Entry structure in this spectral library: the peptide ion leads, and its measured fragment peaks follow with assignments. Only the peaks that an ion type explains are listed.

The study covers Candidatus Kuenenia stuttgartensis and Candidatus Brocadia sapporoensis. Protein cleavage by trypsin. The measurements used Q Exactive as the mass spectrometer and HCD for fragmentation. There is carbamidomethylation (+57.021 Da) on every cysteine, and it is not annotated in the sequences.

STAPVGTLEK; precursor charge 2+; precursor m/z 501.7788
70.066 66 P immonium
72.082 35 V immonium
74.061 8 T immonium
84.045 7 E-H2O immonium
84.082 80 K-NH3 immonium
86.097 97 L/I immonium
101.108 7 K immonium
102.056 8 E immonium
129.103 100 y(1)-H2O
130.087 22 y(1)-NH3
141.103 17 int. AP-CO
145.098 6 int. TA-CO
147.113 38 y(1)
155.082 5 int. TA-H2O
161.093 20 a(2)
169.098 11 int. AP
169.134 25 int. PV-CO
171.077 88 b(2)-H2O
173.093 6 int. TA
189.088 20 b(2)
197.129 15 int. PV
242.115 24 b(3)-H2O
254.151 12 int. PVG
258.145 9 y(2)-H2O
276.157 6 y(2)
355.198 8 int. PVGT
372.220 32 y(7)++
389.239 6 y(3)
490.285 4 y(4)
547.311 29 y(5)
597.326 4 int. PVGTLE
646.381 17 y(6)
743.432 30 y(7)
814.471 10 y(8)
Conf.: 0.99

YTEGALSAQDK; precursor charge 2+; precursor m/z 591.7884
84.045 3 E-H2O immonium
84.082 7 K-NH3 immonium
86.097 12 L/I immonium
101.072 4 Q immonium
102.056 5 E immonium
129.103 9 y(1)-H2O
130.087 4 y(1)-NH3
136.076 100 Y immonium
147.113 8 y(1)
159.077 2 int. SA
187.072 2 int. EG
201.124 2 int. LS
203.104 6 int. TE-CO
213.087 3 int. TE-H2O
231.100 5 int. TE
237.124 38 a(2)
242.151 2 int. GAL
244.094 3 int. QD
247.109 19 b(2)-H2O
258.109 4 int. EGA
262.141 9 y(2)
265.119 12 b(2)
269.126 2 int. SAQ-H2O
270.109 2 int. TEG-H2O
287.137 3 int. SAQ
288.120 3 int. TEG
315.132 2 int. AQD
329.182 2 int. GALS
359.159 2 int. TEGA
372.189 6 y(3)-H2O
373.172 7 y(3)-NH3
376.152 3 b(3)-H2O
390.200 7 y(3)
400.220 2 int. LSAQ
402.164 3 int. SAQD
461.237 10 y(4)
530.258 1 y(5)-H2O
548.270 22 y(5)
661.355 10 y(6)
732.390 4 y(7)
789.413 17 y(8)
900.444 4 y(9)-H2O
918.456 12 y(9)
1019.505 5 y(10)
Conf.: 0.99

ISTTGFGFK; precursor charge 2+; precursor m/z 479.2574
74.061 6 T immonium
84.082 9 K-NH3 immonium
86.097 100 L/I immonium
120.081 8 F immonium
129.103 11 y(1)-H2O
130.087 6 y(1)-NH3
147.113 10 y(1)
159.077 1 int. TG
173.129 19 a(2)
177.103 1 int. GF-CO
183.114 2 b(2)-H2O
201.124 8 b(2)
205.098 1 int. GF
262.119 2 int. GFG
276.170 1 y(2)-H2O
294.182 5 y(2)
351.204 8 y(3)
555.295 6 y(5)
656.343 4 y(6)
757.390 5 y(7)
844.422 8 y(8)
Conf.: 0.99

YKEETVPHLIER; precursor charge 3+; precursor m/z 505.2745
110.072 44 H immonium
136.076 88 Y immonium
173.129 15 int. TV-CO
175.120 37 y(1)
201.124 6 int. TV
207.127 7 int. PH-CO
213.088 10 int. ET-H2O
231.098 11 int. ET
235.120 24 int. PH
240.134 8 int. KE-H2O
241.083 10 int. EE-H2O
251.151 7 int. HL
258.145 5 int. KE
259.093 12 int. EE
275.141 10 b(2)-NH3
287.137 5 y(2)-NH3
292.167 8 b(2)
304.164 6 y(2)
334.200 22 y(5)++
342.131 32 int. EET-H2O
348.205 5 int. PHL
360.140 14 int. EET
382.726 44 y(6)++
417.249 22 y(3)
421.208 5 b(3)
530.332 45 y(4)
538.299 6 y(9)-H2O++
667.391 23 y(5)
764.445 100 y(6)
964.561 10 y(8)
Conf.: 0.99

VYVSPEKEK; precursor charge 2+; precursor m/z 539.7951
84.082 31 K-NH3 immonium
129.103 45 y(1)-H2O
130.087 20 y(1)-NH3
136.076 85 Y immonium
147.114 27 y(1)
227.104 20 int. PE
235.145 100 a(2)
263.140 48 b(2)
314.137 8 int. SPE
355.198 13 int. PEK
386.241 9 y(3)-H2O
404.250 14 y(3)
630.346 30 y(5)
717.379 35 y(6)
816.443 25 y(7)
Conf.: 0.99